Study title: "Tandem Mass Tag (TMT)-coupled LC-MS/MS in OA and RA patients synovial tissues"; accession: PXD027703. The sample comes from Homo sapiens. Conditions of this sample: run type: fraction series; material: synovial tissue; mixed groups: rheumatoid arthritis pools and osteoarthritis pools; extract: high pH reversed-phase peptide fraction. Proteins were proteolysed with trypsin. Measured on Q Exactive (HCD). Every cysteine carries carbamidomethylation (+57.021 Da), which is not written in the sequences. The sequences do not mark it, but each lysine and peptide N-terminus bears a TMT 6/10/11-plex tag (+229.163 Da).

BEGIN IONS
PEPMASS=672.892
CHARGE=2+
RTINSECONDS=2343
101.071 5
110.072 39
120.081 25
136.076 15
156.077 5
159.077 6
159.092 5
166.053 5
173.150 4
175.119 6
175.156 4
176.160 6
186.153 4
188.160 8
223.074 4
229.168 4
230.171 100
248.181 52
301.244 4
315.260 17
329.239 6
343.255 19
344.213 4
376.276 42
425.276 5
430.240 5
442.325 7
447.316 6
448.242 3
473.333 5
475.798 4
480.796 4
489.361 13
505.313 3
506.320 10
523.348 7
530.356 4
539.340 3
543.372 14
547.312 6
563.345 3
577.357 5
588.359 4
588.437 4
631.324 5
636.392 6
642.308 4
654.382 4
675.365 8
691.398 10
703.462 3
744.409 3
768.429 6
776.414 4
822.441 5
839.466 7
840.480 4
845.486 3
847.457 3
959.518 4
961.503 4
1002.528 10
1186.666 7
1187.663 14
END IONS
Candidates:
1. IYANMFK (prob. 0.99)
Modifications: only the fixed ones
Chemical formula: C58[13C]8H103N11[15N]2O14S
Backbone bonds with an ion: 6 of 6
From protein: Peptidyl-prolyl cis-trans isomerase FKBP5 (FKBP5, Q13451)
Protein positions: 408-414
Protein's organism: Homo sapiens
Observed mass: 1343.769 Da
Order not shown by the fragments: none
Marked peaks:
120.08	imm. F
136.08	imm. Y
230.17	whole tag
315.26	a1
343.26	b1
376.28	y1
506.32	b2
523.35	y2
577.36	b3
654.38	y3
691.40	b4
768.43	y4
822.44	b5
839.47	y5
1002.53	y6